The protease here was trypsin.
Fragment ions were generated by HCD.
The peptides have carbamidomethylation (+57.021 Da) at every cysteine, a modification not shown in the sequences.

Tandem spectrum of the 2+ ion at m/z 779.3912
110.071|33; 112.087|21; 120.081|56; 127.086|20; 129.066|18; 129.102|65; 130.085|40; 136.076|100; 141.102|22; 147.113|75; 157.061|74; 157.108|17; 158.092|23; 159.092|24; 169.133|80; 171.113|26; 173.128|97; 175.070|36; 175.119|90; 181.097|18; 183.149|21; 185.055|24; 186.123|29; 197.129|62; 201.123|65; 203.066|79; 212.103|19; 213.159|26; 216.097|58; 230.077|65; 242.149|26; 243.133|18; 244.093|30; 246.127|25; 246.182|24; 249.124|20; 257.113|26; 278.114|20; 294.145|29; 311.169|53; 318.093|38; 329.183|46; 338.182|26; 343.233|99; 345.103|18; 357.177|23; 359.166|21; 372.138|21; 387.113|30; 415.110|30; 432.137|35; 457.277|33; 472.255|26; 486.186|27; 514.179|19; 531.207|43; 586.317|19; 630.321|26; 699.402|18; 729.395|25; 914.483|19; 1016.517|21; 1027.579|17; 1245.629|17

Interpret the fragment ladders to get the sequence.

A neutral mass of 1556.768 Da follows from the precursor at m/z 779.3912 with charge 2+.

Start at 19.018 (water plus a proton) and follow the y series from the C-terminus:
y1 147.113: +128.095 = K
y2 246.182: +99.069 = V
y3 343.233: +97.051 = P
y4 457.277: +114.044 = N
y5 586.317: +129.040 = E
y6 699.402: +113.085 = L/I
y8 914.483: +215.081 = a gap, perhaps N + T, or Q + S
y9 1027.579: +113.096 = L/I
From the last y ion to the whole peptide (MH+): 530.20 = a gap (residues unknown)

Take a proton (1.007) as the start and read the b series from the N-terminus:
b2 203.066: +202.059 = a gap, perhaps A + M, or D + S
b3 318.093: +115.027 = D
b4 432.137: +114.044 = N
b5 531.207: +99.070 = V

These singly charged ions give only part of the sequence: (202.059 Da)DNVL(215.081 Da)LENPVK. Read L as L or I.

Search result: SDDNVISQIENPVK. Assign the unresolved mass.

SD accounts for the 202.059 gap (calc. 202.059).
SQ accounts for the 215.081 gap (calc. 215.091).
The peptide's calculated mass is 1556.768 Da.

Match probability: 0.99
Peaks accounted for: y1-H2O = 129.102 | y1-NH3 = 130.085 | y1 = 147.113 | a2 = 175.070 | b2-H2O = 185.055 | b2 = 203.066 | y2 = 246.182 | internal NPV = 311.169 | b3 = 318.093 | internal ISQ = 329.183 | y3 = 343.233 | internal DDN = 345.103 | internal IEN = 357.177 | b4-NH3 = 415.110 | b4 = 432.137 | y4 = 457.277 | b5-NH3 = 514.179 | b5 = 531.207 | y5 = 586.317 | y6 = 699.402 | y8 = 914.483 | y9 = 1027.579